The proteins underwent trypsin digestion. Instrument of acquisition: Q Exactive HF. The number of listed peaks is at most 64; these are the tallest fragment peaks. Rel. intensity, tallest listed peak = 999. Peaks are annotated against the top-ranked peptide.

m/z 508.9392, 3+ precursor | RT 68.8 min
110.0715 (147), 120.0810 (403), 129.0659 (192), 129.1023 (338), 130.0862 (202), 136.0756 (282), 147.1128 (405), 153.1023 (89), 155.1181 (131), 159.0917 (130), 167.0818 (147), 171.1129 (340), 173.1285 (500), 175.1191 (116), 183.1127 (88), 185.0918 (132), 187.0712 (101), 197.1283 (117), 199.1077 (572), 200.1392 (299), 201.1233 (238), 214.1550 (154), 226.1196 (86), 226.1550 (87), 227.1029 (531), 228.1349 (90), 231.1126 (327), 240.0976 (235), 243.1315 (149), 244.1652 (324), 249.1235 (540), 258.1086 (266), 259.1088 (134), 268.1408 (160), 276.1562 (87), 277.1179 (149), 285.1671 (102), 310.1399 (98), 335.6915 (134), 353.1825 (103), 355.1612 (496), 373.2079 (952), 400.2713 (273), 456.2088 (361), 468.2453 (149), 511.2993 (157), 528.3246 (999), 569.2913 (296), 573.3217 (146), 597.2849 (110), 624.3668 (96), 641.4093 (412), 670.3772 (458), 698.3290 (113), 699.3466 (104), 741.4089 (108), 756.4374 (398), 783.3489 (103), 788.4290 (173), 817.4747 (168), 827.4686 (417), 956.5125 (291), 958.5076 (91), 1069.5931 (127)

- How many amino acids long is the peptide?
  Peptide length = 13 residues.

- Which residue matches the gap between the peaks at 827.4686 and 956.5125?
  The peaks are 129.0439 apart, matching glutamate (E) with residue mass 129.0426.

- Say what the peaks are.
  y1 +K at 147.11, y2 +P at 244.17, y3 +R at 400.27, y4 +Q at 528.32, y5 +I at 641.41, y6 +D at 756.44, y7 +A at 827.47, y8 +E at 956.51, y9 +I at 1069.59, b2 +TP at 199.11, b4 +EQ at 456.21, b5 +I at 569.29, b6 +E at 698.33, y1-H2O at 129.10, y1-NH3 at 130.09, y2-H2O at 226.16, y4-NH3 at 511.30, b3-H2O at 310.14, a2 at 171.11, int(PEQ) at 355.16, int(PEQI) at 468.25, int(PEQIE) at 597.28

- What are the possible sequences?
  TPEQIEADIQRPK
Confidence in the match: 99%
Probably co-isolated: EFAPSIPEK (2+), giving y2 at 276.16, b2 at 277.12, y3 at 373.21, y5 at 573.32, y6 at 670.38, y7 at 741.41